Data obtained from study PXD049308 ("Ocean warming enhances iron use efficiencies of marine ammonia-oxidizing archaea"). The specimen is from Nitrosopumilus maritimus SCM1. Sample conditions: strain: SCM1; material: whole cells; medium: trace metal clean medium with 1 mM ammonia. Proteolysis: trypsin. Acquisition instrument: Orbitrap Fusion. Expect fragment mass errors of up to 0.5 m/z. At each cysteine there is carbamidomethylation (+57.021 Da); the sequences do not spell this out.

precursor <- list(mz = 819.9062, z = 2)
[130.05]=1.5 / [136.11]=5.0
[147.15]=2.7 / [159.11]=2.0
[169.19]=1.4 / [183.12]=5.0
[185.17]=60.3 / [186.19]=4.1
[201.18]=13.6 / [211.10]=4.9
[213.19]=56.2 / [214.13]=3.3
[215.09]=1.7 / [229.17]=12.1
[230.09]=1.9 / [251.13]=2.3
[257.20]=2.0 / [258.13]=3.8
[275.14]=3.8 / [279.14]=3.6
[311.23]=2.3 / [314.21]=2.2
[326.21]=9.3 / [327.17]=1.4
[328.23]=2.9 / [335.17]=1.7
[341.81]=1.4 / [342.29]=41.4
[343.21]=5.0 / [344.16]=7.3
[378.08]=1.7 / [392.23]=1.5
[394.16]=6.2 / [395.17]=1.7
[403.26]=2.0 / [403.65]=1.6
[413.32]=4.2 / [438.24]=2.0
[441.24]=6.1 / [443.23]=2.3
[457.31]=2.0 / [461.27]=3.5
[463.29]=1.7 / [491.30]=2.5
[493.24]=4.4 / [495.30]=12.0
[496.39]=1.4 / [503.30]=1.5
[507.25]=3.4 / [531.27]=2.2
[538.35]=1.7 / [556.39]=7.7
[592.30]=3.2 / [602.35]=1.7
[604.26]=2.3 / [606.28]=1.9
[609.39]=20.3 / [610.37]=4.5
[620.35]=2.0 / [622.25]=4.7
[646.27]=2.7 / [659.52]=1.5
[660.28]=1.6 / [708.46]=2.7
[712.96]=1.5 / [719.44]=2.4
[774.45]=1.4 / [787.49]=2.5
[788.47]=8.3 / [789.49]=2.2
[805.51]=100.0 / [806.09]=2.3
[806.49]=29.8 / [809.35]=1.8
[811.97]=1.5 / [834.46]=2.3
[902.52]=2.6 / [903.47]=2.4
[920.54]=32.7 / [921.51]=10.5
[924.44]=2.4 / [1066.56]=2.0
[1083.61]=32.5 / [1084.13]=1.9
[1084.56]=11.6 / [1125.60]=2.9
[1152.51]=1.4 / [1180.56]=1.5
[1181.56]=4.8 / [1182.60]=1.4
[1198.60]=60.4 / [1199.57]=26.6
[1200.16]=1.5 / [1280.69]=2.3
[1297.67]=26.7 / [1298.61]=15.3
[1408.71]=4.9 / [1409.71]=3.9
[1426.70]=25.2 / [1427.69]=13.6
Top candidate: LVEVDYDPVNGYQK
ID confidence: very strong
Modified residues: none; Monoisotopic mass: 1637.7937 Da; Precursor error: +2.5 ppm; Bonds covered: 11 of 13; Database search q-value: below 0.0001
Assigned peaks:
136.11,immonium Y
147.15,y1
185.17,a2
213.19,b2
257.20,y2-H2O
258.13,y2-NH3
275.14,y2
314.21,a3
342.29,b3
413.32,a4
441.24,b4
495.30,y4
496.39,y4 13C
556.39,b5
592.30,y5-NH3
609.39,y5
610.37,y5 13C
708.46,y6
719.44,b6
787.49,y7-H2O
788.47,y7-NH3
789.49,y7-NH3 13C
805.51,y7
834.46,b7
902.52,y8-H2O
920.54,y8
921.51,y8 13C
1083.61,y9
1181.56,y10-NH3
1182.60,y10-NH3 13C
1198.60,y10
1199.57,y10 13C
1280.69,y11-NH3
1297.67,y11
1298.61,y11 13C
1408.71,y12-H2O
1426.70,y12
1427.69,y12 13C